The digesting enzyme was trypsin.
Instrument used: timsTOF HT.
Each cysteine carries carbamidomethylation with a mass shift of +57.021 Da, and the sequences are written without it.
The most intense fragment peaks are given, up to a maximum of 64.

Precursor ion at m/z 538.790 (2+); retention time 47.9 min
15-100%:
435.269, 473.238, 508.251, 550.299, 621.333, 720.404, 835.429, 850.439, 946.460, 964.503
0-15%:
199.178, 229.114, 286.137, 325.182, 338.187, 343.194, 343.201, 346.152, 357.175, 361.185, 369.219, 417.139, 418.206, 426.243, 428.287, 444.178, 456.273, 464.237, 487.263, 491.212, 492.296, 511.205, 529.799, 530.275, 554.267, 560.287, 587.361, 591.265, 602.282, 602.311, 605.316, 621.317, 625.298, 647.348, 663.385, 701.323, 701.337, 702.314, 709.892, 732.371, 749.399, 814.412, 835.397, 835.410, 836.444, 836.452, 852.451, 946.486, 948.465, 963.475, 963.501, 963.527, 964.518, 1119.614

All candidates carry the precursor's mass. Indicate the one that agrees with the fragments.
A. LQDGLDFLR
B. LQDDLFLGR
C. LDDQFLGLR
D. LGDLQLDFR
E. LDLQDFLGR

Final answer: A, LQDGLDFLR. Matched ions (b and y): 7 for A, 5 for B, 2 for C, 3 for D and 3 for E.

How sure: 99%
Peak labels: 357.175 [b3] | 435.269 [y3] | 473.238 [y8-H2O++] | 530.275 [precursor-NH3++] | 550.299 [y4] | 663.385 [y5] | 720.404 [y6] | 835.429 [y7] | 946.460 [y8-NH3] | 963.501 [y8]